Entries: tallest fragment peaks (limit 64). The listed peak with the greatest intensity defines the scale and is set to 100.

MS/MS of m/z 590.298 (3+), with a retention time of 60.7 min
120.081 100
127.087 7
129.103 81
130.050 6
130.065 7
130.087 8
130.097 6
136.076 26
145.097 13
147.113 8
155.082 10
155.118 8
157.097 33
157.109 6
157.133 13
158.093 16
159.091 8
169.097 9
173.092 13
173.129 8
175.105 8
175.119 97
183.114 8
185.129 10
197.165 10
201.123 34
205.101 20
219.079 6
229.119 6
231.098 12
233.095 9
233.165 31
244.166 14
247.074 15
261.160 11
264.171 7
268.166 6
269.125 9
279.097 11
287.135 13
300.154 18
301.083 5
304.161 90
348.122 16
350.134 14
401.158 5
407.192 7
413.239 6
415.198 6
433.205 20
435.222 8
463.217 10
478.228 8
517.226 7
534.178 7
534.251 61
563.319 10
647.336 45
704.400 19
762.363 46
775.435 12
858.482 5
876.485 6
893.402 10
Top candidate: KYDAIIATMDITEER 99%
Modified residues: none | Theoretical neutral mass: 1767.8713 Da | Precursor neutral mass: 1767.872 Da
Peaks accounted for:
* 136.076 = imm. Y
* 145.097 = internal AT-CO
* 155.082 = internal AT-H2O
* 157.109 = y1-H2O
* 157.133 = internal AI-CO
* 158.093 = y1-NH3
* 173.092 = internal AT
* 175.119 = y1
* 185.129 = internal AI
* 201.123 = internal DI-CO
* 205.101 = internal TM-CO
* 219.079 = internal MD-CO
* 229.119 = internal DI
* 231.098 = internal TE
* 233.095 = internal TM
* 247.074 = internal MD
* 264.171 = a2
* 279.097 = internal YD
* 287.135 = y2-NH3
* 300.154 = internal DAI
* 304.161 = y2
* 348.122 = internal TMD
* 350.134 = internal YDA
* 407.192 = b3
* 413.239 = internal DAII
* 415.198 = y3-H2O
* 433.205 = y3
* 463.217 = internal YDAI
* 478.228 = b4
* 517.226 = y4-NH3
* 534.251 = y4
* 647.336 = y5
* 704.400 = b6
* 762.363 = y6
* 775.435 = b7
* 876.485 = b8
* 893.402 = y7

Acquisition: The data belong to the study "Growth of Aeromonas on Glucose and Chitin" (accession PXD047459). Species listed for the study: Aeromonas bestiarum and Aeromonas rivuli. Conditions of this sample: strain: DSM 13956; material: culture supernatant (secretome); medium: M9 minimal medium with amorphous chitin 0.5 g/L. The proteins were cleaved with trypsin. Measured on Q Exactive HF (HCD).